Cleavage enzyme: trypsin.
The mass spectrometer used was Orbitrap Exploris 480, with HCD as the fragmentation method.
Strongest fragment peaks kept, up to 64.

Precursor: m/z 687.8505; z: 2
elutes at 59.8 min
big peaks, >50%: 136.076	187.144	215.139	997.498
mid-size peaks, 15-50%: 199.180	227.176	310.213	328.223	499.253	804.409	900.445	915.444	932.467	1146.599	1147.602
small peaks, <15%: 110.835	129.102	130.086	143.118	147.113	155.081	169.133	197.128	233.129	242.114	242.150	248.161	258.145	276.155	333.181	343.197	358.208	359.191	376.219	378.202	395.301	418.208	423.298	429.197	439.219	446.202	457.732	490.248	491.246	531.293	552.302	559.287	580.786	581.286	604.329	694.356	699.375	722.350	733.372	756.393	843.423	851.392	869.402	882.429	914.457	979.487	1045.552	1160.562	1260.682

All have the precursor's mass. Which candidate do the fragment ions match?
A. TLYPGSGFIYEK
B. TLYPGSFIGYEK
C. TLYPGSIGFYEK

Candidate A: TLYPGSGFIYEK. Count of matched b and y ions: 14 for A, 12 for B and 12 for C.

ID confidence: 0.99
Interpreted peaks: 147.113 (y1), 276.155 (y2), 439.219 (y3), 552.302 (y4), 699.375 (y5), 756.393 (y6), 843.423 (y7), 900.445 (y8), 997.498 (y9), 499.253 (y9++), 1160.562 (y10), 580.786 (y10++), 215.139 (b2), 378.202 (b3), 129.102 (y1-H2O), 130.086 (y1-NH3), 258.145 (y2-H2O), 882.429 (y8-H2O), 979.487 (y9-H2O), 490.248 (y9-H2O++), 197.128 (b2-H2O), 187.144 (a2), 155.081 (int. PG), 242.114 (int. PGS), 446.202 (int. PGSGF), 559.287 (int. PGSGFI), 136.076 (imm. Y), 581.286 (y10++ M+1)
Probably mixed in: ILTLQAELDQTK (2+, m/z 686.89): 227.176 (b2), 248.161 (y2), 328.223 (b3), 376.219 (y3), 491.246 (y4), 604.329 (y5), 733.372 (y6), 804.409 (y7), 932.467 (y8), 1045.552 (y9), 1146.599 (y10)